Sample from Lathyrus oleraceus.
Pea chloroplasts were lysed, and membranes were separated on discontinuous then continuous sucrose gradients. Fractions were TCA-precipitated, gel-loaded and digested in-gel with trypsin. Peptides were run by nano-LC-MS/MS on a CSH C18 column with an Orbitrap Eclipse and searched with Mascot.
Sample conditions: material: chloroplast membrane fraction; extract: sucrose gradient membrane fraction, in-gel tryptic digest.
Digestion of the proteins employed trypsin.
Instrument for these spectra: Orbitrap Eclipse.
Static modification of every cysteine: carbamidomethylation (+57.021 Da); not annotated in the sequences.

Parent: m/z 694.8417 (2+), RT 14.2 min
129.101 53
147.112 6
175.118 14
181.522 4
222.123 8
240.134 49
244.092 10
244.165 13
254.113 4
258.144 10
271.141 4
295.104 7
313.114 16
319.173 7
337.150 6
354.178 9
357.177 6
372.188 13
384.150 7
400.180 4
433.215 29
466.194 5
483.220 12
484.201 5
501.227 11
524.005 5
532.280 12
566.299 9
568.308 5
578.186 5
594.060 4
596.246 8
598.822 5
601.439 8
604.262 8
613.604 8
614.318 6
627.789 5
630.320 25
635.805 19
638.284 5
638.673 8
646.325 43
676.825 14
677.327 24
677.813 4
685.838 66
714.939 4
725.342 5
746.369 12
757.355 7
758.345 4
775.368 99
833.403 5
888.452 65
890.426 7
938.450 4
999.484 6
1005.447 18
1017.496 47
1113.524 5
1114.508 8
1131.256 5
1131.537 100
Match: EKNEIENVNGSR, probability 0.99
Precursor error: -0.2 ppm
Species: Pisum sativum
Neutral mass: 1387.669 Da
Order not fixed by the main ion series: G10-S11
Interpreted peaks: [(175.118, "y1"), (240.134, "b2-H2O"), (244.092, "int NE"), (258.144, "b2"), (271.141, "int VNG"), (319.173, "y3"), (354.178, "b3-H2O"), (357.177, "int NEI"), (372.188, "b3"), (433.215, "y4"), (483.220, "b4-H2O"), (484.201, "b4-NH3"), (501.227, "b4"), (532.280, "y5"), (614.318, "b5"), (630.320, "y11 2+"), (646.325, "y6"), (685.838, "parent-H2O 2+"), (725.342, "b6-H2O"), (757.355, "y7-H2O"), (758.345, "y7-NH3"), (775.368, "y7"), (888.452, "y8"), (938.450, "b8-H2O"), (999.484, "y9-H2O"), (1017.496, "y9"), (1113.524, "y10-H2O"), (1114.508, "y10-NH3"), (1131.537, "y10")]